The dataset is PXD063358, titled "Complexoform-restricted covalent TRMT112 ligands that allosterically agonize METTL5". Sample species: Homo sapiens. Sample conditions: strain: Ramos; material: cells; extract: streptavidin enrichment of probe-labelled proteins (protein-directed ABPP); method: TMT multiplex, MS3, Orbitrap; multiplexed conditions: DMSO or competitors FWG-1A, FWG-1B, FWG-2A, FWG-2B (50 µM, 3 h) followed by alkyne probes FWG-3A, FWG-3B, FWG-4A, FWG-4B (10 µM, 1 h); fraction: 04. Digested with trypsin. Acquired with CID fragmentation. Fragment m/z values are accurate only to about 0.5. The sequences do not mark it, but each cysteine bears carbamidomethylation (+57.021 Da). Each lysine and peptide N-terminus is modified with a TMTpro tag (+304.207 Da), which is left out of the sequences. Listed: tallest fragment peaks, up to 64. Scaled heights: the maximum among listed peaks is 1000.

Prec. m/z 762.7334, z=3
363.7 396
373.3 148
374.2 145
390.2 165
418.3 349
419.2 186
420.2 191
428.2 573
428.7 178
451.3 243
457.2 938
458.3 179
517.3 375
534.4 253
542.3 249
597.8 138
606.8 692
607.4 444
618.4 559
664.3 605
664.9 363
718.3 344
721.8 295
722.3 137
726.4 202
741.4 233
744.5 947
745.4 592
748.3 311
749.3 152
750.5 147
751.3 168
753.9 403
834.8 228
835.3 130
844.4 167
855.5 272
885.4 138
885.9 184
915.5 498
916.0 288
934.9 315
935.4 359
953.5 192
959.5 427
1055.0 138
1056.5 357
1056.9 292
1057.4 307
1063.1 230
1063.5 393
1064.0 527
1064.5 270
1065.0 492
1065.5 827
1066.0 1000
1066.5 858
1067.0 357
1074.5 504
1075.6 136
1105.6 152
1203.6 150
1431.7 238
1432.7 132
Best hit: LVTPEDDELDELRPGQR, probability 0.99
Molecular formula: C91[13C]7H161N25[15N]2O35
Share of listed intensity explained: 43%
Bond coverage: 11 of 16
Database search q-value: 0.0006
Source protein: Protein VAC14 homolog (VAC14, Q08AM6)
Protein positions: 331-347
Observed mass: 2285.178 Da
Order not fixed by the main ion series: P4-E5, L9-D10, L12-R13, P14-Q16
Peak annotations: 363.7 y6^2 | 390.2 a1 | 418.3 b1 | 428.2 y7^2 | 457.2 y4 | 458.3 y4 M+1 | 517.3 b2 | 542.3 y9^2 | 597.8 y10-H2O^2 | 606.8 y10^2 | 618.4 b3 | 664.3 y11^2 | 721.8 y12^2 | 726.4 y6 | 834.8 y14^2 | 844.4 b5 | 855.5 y7 | 885.9 y15^2 | 915.5 b13^2 | 935.4 y16^2 | 959.5 b6 | 1056.9 b16^2 | 1074.5 b7 | 1075.6 b7 M+1 | 1203.6 b8 | 1431.7 b10 | 1432.7 b10 M+1